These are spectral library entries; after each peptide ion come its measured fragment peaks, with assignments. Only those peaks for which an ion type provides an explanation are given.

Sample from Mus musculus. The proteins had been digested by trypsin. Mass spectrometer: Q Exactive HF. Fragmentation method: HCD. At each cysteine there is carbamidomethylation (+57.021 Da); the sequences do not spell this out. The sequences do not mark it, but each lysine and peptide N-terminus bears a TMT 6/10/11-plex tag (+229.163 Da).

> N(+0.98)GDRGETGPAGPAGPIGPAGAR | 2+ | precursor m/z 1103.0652
112.087	6	imm(R-NH3)
158.092	5	y1-NH3
175.119	27	y1
226.119	5	internal GPA
230.170	20	cleaved tag
286.151	6	y3-NH3
345.197	43	b1
454.242	7	y5-NH3
471.267	7	y5
511.263	10	y6-NH3
517.246	9	b3
528.288	13	y6
673.348	5	b4
734.354	9	b14++
738.425	7	y8
778.423	5	y9-NH3
795.448	11	y9
836.431	5	y19-NH3++
844.944	44	y19++
859.411	5	b6
930.969	100	y21++
963.535	16	y11
1020.556	18	y12
1094.060	30	parent-H2O++
1188.651	14	y14
1245.671	16	y15
1346.719	18	y16
1467.702	7	b14
1532.786	16	y18
1843.908	5	y21-NH3
Confidence in the match: 0.99